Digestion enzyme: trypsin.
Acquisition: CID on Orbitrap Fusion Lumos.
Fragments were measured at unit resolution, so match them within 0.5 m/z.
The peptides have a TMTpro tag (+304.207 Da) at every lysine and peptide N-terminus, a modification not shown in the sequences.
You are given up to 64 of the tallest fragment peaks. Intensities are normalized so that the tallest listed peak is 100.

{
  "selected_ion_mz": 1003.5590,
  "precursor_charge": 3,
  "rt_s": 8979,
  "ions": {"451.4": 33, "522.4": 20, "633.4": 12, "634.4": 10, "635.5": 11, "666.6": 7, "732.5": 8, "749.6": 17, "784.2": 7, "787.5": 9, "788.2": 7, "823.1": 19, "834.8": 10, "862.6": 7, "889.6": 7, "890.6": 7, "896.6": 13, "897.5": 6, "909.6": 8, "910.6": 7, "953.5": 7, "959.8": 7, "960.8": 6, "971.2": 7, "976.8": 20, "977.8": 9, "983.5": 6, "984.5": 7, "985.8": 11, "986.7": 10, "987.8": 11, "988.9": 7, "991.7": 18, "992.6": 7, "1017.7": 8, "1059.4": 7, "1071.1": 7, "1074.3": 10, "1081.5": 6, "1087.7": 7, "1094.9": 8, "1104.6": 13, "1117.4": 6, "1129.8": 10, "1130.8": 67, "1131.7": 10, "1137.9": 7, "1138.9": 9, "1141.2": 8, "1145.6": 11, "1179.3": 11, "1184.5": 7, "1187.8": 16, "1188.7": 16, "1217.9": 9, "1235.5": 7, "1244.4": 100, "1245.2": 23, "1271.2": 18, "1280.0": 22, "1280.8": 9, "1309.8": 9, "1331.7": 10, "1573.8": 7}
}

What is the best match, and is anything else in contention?
* GAIDDLQQGELEAFIQNLNLAK [99%]

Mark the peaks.
451.4: y1
522.4: y2
635.5: y3
749.6: y4
862.6: y5
976.8: y6
1104.6: y7
1217.9: y8
1117.4: y17 2+
889.6: b6
1017.7: b7
1145.6: b8
1331.7: b10
1573.8: b12
787.5: b12 2+
823.1: b13 2+
896.6: b14 2+
1074.3: b17 2+
1130.8: b18 2+
1187.8: b19 2+
1244.4: b20 2+
732.5: y4-NH3
1087.7: y7-NH3
987.8: y15-H2O 2+
633.4: a4
1280.0: b21 2+ or y20-H2O 2+
977.8: y6 isotope

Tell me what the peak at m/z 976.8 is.
m/z 976.8 represents y6, namely the last 6 residues (NLNLAK), charge 1+.